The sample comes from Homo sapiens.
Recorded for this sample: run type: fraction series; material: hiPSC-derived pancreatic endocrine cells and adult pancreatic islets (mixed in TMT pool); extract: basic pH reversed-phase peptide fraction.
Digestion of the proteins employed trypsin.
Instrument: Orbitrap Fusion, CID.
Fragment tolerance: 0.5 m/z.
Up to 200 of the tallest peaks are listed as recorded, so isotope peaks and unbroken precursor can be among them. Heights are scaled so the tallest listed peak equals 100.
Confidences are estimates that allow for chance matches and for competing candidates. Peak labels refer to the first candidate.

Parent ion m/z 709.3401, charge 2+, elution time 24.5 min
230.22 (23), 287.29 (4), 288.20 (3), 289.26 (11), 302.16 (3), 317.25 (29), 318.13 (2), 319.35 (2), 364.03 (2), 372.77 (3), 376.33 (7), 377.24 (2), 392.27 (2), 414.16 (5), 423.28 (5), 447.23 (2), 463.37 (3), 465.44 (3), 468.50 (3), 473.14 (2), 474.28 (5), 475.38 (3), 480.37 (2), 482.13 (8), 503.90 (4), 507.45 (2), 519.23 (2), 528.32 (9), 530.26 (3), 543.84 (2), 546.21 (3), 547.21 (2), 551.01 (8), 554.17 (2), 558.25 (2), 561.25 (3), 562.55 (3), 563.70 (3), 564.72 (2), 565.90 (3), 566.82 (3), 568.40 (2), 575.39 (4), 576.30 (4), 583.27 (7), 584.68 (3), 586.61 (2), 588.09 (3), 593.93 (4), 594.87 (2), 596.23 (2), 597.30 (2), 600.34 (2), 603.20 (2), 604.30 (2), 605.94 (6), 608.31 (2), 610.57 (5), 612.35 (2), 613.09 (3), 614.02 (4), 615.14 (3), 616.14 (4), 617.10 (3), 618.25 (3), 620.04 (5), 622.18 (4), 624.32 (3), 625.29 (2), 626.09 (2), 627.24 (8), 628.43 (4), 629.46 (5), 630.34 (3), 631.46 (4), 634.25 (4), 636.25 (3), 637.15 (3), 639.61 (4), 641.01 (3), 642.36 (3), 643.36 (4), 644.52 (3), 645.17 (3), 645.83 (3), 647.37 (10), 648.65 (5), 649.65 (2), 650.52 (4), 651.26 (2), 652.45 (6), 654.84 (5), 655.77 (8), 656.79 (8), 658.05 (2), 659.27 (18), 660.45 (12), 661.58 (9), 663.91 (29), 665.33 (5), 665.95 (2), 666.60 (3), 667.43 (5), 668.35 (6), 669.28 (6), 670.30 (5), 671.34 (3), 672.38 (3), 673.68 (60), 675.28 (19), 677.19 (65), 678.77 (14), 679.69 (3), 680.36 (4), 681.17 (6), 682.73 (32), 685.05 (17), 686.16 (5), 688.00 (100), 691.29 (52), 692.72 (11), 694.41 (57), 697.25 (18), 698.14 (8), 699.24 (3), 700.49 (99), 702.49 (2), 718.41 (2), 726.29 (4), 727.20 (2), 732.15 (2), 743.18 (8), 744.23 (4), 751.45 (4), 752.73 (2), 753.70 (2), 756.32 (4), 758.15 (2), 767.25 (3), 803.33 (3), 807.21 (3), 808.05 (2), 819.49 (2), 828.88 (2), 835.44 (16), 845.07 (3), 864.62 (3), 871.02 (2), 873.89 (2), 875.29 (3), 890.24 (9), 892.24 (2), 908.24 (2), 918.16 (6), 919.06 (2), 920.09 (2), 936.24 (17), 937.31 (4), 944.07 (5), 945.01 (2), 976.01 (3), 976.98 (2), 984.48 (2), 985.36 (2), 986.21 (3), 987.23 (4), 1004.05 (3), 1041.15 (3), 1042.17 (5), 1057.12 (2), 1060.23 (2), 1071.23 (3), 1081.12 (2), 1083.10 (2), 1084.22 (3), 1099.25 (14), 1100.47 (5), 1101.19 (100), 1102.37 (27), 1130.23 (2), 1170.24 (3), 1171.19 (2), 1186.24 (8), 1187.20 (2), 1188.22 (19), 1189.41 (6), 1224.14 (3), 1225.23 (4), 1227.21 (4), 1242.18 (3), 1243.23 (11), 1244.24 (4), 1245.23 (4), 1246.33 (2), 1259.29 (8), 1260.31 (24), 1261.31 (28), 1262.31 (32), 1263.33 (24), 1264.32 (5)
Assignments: y4 = 482.13, y6 +C[Carbamidomethyl]T = 743.18, y7 +F = 890.24, y9 +PN = 1101.19, b1 +[TMT6plex]-S = 317.25, b2 +P = 414.16, b3 +N = 528.32, b4 +F = 675.28, b5 +C[Carbamidomethyl] = 835.44, b6 +T = 936.24, b7 +Y = 1099.25, b9 +SG = 1243.23, a1 = 289.26, a4 = 647.37, precursor-H2O^2 = 700.49, y6 iso1 = 744.23, b6 iso1 = 937.31, y9 iso1 = 1102.37, b9 iso1 = 1244.24
Shortlist:
* [TMT6plex]-SPNFC[Carbamidomethyl]TYSGR: secure, 99%
Elemental formula: C58[13C]4H93N16[15N]O19S
Calculated monoisotopic mass: 1416.6659 Da
Mass error: -0.2 ppm
Intensity explained: 25%
Bond coverage: 8 of 9
Species: Homo sapiens
Neutral mass: 1416.666 Da
Order taken from the database: S8-G9